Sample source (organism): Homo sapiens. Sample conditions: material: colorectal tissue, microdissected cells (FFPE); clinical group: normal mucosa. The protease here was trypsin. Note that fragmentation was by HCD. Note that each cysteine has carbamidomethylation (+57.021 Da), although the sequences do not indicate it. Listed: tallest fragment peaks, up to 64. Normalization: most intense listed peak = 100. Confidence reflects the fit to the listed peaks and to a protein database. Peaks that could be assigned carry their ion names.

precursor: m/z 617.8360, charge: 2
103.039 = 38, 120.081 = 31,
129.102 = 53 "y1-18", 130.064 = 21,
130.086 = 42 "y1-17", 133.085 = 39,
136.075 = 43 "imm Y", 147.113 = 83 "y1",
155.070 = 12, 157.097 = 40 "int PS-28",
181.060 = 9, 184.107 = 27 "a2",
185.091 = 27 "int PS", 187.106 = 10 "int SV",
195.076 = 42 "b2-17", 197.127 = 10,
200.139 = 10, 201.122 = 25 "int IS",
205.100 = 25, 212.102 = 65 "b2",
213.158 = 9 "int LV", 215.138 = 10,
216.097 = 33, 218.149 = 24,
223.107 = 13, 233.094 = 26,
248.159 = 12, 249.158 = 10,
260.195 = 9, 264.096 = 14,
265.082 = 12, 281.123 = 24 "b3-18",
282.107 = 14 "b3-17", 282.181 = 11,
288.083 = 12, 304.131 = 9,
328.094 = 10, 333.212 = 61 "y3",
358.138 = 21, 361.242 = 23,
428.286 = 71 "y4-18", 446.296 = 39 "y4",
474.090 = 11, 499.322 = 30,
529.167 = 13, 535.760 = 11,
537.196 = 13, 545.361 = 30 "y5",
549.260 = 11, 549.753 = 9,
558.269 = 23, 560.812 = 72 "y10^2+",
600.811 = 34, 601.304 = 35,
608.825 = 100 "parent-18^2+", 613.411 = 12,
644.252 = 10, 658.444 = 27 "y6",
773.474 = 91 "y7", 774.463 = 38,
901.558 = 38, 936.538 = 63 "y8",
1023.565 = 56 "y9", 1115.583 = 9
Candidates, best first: {"NPSYN[+0.9840]LVISVK": "confident"}
Chemical formula: C56H91N13O18; Matched intensity: 60%; Backbone bonds with an ion: 9 of 10; Measured neutral mass: 1233.657 Da